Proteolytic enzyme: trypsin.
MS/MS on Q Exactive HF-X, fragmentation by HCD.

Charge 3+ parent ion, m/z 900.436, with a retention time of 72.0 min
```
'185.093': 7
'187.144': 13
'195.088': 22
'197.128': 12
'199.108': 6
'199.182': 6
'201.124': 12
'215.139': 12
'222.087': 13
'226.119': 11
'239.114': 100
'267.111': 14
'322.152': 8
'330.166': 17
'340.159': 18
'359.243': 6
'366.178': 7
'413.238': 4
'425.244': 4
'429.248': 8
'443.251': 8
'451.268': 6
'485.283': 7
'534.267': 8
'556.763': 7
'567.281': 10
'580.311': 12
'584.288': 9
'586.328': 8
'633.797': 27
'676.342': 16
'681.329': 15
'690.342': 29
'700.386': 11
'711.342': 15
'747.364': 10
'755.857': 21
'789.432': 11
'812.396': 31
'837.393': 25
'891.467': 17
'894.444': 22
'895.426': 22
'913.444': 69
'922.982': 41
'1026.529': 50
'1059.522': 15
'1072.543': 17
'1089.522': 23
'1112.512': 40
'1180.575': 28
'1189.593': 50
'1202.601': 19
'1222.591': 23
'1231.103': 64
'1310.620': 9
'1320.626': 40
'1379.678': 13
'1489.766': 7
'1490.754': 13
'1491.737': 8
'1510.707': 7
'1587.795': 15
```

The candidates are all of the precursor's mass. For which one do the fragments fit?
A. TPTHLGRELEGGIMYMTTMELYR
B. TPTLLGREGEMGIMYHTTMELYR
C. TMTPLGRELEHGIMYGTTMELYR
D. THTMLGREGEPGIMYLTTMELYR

Option D. Series b and y, matched ions: 6 for A, 7 for B, 5 for C and 23 for D.

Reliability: 99%
Peak identities: 187.144 [internal-LT-CO] | 197.128 [internal-LT-H2O] | 215.139 [internal-LT] | 239.114 [b2] | 322.152 [b3-H2O] | 340.159 [b3] | 451.268 [y3] | 556.763 [b10^2] | 580.311 [y4] | 584.288 [b5] | 633.797 [b12^2] | 681.329 [b13-H2O^2] | 690.342 [b13^2] | 711.342 [y5] | 755.857 [b14^2] | 812.396 [y6] | 837.393 [b15^2] | 894.444 [precursor-H2O^3] | 895.426 [y7-H2O] | 913.444 [y7] | 1026.529 [y8] | 1112.512 [b10] | 1180.575 [y20^2] | 1189.593 [y9] | 1222.591 [y21-NH3^2] | 1231.103 [y21^2] | 1320.626 [y10] | 1379.678 [b13] | 1490.754 [y12] | 1510.707 [b14] | 1587.795 [y13]